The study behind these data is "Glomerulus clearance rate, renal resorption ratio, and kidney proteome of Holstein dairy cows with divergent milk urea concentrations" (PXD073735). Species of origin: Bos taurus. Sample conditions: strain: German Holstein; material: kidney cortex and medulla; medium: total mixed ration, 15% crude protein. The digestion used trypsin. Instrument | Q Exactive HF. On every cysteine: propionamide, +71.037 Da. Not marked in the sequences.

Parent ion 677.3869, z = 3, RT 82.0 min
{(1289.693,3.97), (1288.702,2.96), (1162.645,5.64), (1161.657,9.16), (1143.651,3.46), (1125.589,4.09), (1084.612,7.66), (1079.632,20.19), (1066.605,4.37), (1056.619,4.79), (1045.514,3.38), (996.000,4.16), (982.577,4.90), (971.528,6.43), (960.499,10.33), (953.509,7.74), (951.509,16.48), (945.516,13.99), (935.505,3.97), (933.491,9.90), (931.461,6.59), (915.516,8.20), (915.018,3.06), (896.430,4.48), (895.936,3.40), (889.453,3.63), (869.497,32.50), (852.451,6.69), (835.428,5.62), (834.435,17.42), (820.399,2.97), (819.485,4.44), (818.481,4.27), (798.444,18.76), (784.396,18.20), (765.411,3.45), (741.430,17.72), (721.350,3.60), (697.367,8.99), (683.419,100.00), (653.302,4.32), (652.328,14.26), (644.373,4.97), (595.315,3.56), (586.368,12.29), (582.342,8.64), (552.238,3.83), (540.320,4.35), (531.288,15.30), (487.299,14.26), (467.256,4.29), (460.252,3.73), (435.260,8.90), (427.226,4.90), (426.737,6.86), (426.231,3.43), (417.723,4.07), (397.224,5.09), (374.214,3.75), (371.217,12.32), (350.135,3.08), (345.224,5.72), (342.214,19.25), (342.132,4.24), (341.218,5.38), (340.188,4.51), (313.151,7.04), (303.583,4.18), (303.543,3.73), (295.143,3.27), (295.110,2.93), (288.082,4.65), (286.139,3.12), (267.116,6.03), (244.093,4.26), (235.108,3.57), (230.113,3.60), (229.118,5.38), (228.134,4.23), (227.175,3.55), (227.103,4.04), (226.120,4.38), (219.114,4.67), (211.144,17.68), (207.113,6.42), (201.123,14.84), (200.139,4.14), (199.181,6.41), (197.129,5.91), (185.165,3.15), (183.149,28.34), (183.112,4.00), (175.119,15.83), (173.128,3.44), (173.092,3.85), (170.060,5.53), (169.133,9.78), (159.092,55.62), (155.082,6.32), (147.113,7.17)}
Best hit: LPQSPELSVPIWPVLQAR
Certainty: high
Mods: none; Intensity explained: 57%; Cleavages seen: 13 of 17; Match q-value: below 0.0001; From protein: Protein deacetylase HDAC6 (HDAC6, A0A3Q1MFK1); Residues: 554-571; Residues the ladder does not order: L1-P2, Q3-S4, P5-E6, Q16-A17
Identified fragments:
- 175.119: y(1)
- 374.214: y(3)
- 487.299: y(4)
- 586.368: y(5)
- 683.419: y(6)
- 342.214: y(6)++
- 869.497: y(7)
- 435.260: y(7)++
- 982.577: y(8)
- 1079.632: y(9)
- 540.320: y(9)++
- 211.144: b(2)
- 426.231: b(4)
- 652.328: b(6)
- 765.411: b(7)
- 852.451: b(8)
- 951.509: b(9)
- 1161.657: b(11)
- 426.737: y(7)-NH3++
- 834.435: b(8)-H2O
- 835.428: b(8)-NH3
- 933.491: b(9)-H2O
- 1143.651: b(11)-H2O
- 183.149: a(2)
- 169.133: int VP-CO
- 173.128: int LS-CO
- 183.112: int LS-H2O
- 197.129: int VP
- 201.123: int LS
- 226.120: int PQ
- 227.103: int PE
- 313.151: int PQS
- 340.188: int PEL
- 341.218: int VLQ
- 397.224: int PIW
- 159.092: imm. W